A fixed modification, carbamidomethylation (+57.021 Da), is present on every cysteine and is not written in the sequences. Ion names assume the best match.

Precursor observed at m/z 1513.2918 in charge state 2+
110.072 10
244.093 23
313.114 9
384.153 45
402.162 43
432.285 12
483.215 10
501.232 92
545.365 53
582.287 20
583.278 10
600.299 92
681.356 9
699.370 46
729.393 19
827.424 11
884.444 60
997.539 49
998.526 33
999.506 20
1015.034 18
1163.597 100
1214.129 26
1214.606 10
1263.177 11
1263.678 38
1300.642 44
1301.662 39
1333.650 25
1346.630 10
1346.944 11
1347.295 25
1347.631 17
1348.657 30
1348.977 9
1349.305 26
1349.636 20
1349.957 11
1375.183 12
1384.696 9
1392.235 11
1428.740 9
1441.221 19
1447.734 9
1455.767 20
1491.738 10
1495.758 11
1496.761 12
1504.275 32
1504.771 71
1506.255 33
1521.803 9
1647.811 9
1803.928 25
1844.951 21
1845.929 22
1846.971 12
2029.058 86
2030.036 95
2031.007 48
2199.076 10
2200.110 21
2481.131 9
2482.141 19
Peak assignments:
110.072 → imm. H
244.093 → b2
313.114 → b3-H2O
384.153 → b4-H2O
402.162 → b4
432.285 → y4
483.215 → b5-H2O
501.232 → b5
545.365 → y5
582.287 → b6-H2O
583.278 → b6-NH3
600.299 → b6
681.356 → b7-H2O
699.370 → b7
827.424 → b8
884.444 → b9
997.539 → b10
1015.034 → y18(2+)
1163.597 → y10
1263.177 → y23(2+)
1300.642 → y11
1375.183 → b26-NH3(2+)
1428.740 → y12
1455.767 → y27(2+)
1504.275 → p-H2O(2+)
1504.771 → p-NH3(2+)
1844.951 → b18-H2O
1845.929 → b18-NH3
2029.058 → y18
Peptide: DQSAVVVQGLPEGVAFKHPENYDLATLK, probability 0.99
Calculated monoisotopic mass: 3024.5557 Da
Share of listed intensity explained: 58%
Protein: General transcription factor II-I (GTF2I, P78347)
Residues: 144-171
Observed mass: 3024.569 Da
Residues whose order the peaks leave open: S3-A4, P11-F16, P19-D23, A25-K28

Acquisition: Derived from Homo sapiens. Sample details: extract: whole proteome; method: triplex SILAC (light/medium/heavy), basic reversed-phase fractionation, Q Exactive; silac mix: light DMSO, medium lenalidomide 1 uM, heavy lenalidomide 10 uM; fraction: 11. The enzyme used for digestion was trypsin. The fragmentation method was HCD.